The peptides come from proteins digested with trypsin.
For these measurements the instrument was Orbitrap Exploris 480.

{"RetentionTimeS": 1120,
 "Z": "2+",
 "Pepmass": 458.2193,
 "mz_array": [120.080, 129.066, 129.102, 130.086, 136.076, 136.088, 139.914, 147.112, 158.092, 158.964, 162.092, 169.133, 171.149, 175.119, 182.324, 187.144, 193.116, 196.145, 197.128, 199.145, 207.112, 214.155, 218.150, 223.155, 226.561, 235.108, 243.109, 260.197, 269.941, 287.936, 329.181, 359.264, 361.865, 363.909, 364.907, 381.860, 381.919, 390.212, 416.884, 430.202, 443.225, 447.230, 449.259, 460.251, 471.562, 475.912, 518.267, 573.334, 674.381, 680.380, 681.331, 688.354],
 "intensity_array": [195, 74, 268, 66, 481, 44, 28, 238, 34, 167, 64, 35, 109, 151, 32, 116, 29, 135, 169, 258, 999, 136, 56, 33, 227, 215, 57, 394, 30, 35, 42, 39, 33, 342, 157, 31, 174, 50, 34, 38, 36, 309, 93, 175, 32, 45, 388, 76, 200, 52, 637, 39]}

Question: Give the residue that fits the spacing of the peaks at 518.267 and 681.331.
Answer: Observed 163.064, residue mass 163.063, matched to tyrosine (Y).

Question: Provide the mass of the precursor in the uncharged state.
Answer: 914.424 Da, calculated as (m/z − 1.00728) × 2.

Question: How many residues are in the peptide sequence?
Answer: Residues: 8.

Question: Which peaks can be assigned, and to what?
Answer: y1 (175.119), y3 (390.212), y4 (447.230), y5 (518.267), y6 (681.331), b2 (235.108), y1-17 (158.092), y4-17 (430.202), a2 (207.112), internal-AG (129.066), F immonium (120.080), Y immonium (136.076)

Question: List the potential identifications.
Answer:
* SFYAGSQR, near certain, 99%